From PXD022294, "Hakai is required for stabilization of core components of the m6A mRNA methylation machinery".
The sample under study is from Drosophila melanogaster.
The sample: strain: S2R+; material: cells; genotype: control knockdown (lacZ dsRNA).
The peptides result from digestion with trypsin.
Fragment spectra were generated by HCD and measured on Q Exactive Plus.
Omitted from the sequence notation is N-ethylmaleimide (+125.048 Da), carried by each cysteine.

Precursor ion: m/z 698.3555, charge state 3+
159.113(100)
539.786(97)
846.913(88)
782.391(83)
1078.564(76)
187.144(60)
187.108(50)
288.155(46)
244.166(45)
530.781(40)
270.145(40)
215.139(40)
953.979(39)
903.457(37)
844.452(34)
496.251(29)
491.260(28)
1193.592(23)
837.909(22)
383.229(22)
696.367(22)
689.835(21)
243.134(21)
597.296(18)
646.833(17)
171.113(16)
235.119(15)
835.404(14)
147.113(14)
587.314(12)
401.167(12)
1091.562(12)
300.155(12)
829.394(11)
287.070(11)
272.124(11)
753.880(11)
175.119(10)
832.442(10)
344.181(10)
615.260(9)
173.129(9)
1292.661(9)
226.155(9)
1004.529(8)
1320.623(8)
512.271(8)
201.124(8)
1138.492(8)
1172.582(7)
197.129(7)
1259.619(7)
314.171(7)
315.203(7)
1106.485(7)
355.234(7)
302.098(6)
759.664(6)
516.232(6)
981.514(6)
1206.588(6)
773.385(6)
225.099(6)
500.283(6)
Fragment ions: {"147.113": "y1+", "159.113": "a2+", "173.129": "int VT-CO", "187.108": "b2+", "187.144": "int TL-CO", "197.129": "int TL-H2O", "201.124": "int VT", "215.139": "int TL", "226.155": "y2-H2O+", "235.119": "int PH", "243.134": "int LE", "244.166": "y2+", "270.145": "b3-H2O+", "272.124": "int GDV", "288.155": "b3+", "300.155": "int LEG", "302.098": "int EGD", "314.171": "int DVV", "315.203": "y3+", "344.181": "int TLE", "383.229": "b4-H2O+", "401.167": "int EGDV", "491.260": "y11++", "500.283": "y6+", "512.271": "b5-H2O+", "530.781": "y12-H2O++", "539.786": "y12++", "597.296": "y13++", "646.833": "y14++", "696.367": "y15++", "753.880": "b15++", "773.385": "y17-H2O++", "782.391": "y17++", "837.909": "y18-H2O++", "844.452": "y10+", "846.913": "y18++", "903.457": "y19++", "953.979": "y20++", "981.514": "y11+", "1078.564": "y12+", "1193.592": "y13+", "1292.661": "y14+"}
Sequence: SVTLEGDVVDPHGTVSGGAAPK - very strong
PTMs: none
Theoretical neutral mass: 2092.0437 Da
Matched intensity: 84%
Bond coverage: 15 of 21
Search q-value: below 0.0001
Order not shown by the fragments: S1-V2, G6-D7, G13-V15, G17-A19